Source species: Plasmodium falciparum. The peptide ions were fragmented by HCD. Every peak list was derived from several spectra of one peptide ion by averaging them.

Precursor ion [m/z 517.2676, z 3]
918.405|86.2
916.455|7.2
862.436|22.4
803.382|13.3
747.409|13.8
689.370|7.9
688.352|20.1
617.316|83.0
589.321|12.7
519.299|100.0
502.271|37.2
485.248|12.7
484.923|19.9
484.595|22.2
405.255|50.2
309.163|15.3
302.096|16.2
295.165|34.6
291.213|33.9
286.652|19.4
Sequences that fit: {"(+144.10)-MQNVADDLNNK(+144.10)": "almost certain, 99%"}
PTMs: an iTRAQ 4-plex tag on the N-terminus and an iTRAQ 4-plex tag on K11; Chemical formula: C58[13C]6H108N18[15N]2O22S; Cleavages seen: 7 of 10; Order not fixed by the main ion series: M1-V4
Annotated peaks: 291.213 [y1] | 405.255 [y2] | 519.299 [y3] | 747.409 [y5] | 862.436 [y6] | 617.316 [b4] | 688.352 [b5] | 803.382 [b6] | 918.405 [b7] | 502.271 [y3-NH3] | 589.321 [a4] | 302.096 [internal-ADD]